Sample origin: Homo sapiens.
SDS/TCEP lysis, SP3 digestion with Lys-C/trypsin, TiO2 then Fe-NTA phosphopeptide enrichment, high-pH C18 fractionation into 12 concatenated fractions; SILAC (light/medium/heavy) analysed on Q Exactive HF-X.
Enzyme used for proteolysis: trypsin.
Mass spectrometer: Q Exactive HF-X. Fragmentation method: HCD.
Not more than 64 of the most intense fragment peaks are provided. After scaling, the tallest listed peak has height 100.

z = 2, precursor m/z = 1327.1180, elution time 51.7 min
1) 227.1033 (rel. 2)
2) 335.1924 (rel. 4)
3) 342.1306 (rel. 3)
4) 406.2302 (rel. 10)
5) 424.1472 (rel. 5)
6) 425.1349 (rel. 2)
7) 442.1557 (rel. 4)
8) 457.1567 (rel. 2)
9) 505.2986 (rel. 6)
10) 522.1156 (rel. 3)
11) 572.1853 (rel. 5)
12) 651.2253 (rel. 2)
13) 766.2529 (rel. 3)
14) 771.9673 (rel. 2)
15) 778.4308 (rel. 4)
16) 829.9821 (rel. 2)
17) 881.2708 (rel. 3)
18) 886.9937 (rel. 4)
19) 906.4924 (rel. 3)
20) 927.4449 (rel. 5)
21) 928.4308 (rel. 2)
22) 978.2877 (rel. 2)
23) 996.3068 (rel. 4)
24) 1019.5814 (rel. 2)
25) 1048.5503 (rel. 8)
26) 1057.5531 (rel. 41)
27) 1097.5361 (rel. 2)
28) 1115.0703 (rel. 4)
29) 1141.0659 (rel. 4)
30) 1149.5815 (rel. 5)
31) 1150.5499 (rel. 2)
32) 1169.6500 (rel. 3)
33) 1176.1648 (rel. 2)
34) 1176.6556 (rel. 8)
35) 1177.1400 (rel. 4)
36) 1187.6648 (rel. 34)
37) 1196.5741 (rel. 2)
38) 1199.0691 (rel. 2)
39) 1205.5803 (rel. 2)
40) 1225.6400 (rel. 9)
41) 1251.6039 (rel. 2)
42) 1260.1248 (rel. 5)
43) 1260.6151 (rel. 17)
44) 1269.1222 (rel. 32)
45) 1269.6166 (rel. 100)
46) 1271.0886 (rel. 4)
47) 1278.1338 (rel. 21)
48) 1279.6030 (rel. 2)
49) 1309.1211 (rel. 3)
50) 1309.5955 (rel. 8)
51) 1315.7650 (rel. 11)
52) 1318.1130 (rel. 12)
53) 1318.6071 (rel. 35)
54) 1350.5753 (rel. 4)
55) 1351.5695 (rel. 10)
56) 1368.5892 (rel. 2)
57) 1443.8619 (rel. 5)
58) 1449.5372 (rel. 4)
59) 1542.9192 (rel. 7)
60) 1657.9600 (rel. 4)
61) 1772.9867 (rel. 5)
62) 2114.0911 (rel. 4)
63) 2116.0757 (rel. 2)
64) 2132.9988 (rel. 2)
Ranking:
1. QES(ph)DPEDDDVKKPALQSSVVATSK: 99%
Molecular formula: C107H178N29O47P
Mass error: +1.8 ppm
Share of listed intensity explained: 51%
Bond coverage: 14 of 23
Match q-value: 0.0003
Protein: Pinin (PNN, Q9H307)
Measured neutral mass: 2652.221 Da
Annotated peaks:
y3 +TSK: 335.1924
y4 +A: 406.2302
y5 +V: 505.2986
y8 +SSV: 778.4308
y9 +Q: 906.4924
y10 +L: 1019.5814
y12 +PA: 1187.6648
y13 +K: 1315.7650
y14 +K: 1443.8619
y15 +V: 1542.9192
y15^2: 771.9673
y16 +D: 1657.9600
y17 +D: 1772.9867
y17^2: 886.9937
y20 +PED: 2114.0911
y20^2: 1057.5531
y21^2 +D: 1115.0703
b7: 881.2708
y12-H2O: 1169.6500
y20-H2O^2: 1048.5503
y22-H3PO4^2: 1149.5815
b4-H3PO4: 442.1557
b4-H2O: 522.1156
b8-H2O: 978.2877
b12-H3PO4: 1368.5892
b12-NH3: 1449.5372
prec-H3PO4^2: 1278.1338
prec-H2O^2: 1318.1130
prec-NH3^2: 1318.6071
int PE: 227.1033
int DPE: 342.1306
int DPED: 457.1567
int PEDDD: 572.1853